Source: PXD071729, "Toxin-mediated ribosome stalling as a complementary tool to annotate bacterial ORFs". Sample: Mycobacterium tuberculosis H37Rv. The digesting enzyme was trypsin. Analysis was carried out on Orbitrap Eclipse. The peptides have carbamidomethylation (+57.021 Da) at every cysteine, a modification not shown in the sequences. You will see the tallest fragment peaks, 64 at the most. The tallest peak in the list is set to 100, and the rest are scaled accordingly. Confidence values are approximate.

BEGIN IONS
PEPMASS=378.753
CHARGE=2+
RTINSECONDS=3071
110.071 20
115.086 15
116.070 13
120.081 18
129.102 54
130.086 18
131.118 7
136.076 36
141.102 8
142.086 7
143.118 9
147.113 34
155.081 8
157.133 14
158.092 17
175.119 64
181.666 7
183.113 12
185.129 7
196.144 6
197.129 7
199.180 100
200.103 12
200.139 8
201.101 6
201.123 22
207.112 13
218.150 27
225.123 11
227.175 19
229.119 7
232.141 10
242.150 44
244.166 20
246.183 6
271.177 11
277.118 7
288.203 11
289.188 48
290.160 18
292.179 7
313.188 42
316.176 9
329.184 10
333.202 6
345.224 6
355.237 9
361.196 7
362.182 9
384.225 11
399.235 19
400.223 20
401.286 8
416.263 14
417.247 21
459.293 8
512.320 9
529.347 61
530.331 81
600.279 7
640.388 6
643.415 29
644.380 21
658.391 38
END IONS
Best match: LLLQAAK
Estimated probability: 99%
Formula: C35H65N9O9
Bonds covered: 6 of 6
Source protein: Uncharacterized GMC-type oxidoreductase Rv0492c (Rv0492c, P9WMV7)
Assignments: {"129.10": "y1-H2O", "130.09": "y1-NH3", "147.11": "y1", "199.18": "a2", "200.14": "y2-H2O", "201.12": "y2-NH3", "218.15": "y2", "227.18": "b2", "271.18": "y3-H2O", "289.19": "y3", "313.19": "internal-LQA", "355.24": "internal-LLQ", "384.23": "internal-LQAA", "399.24": "y4-H2O", "400.22": "y4-NH3", "417.25": "y4", "530.33": "y5", "643.42": "y6"}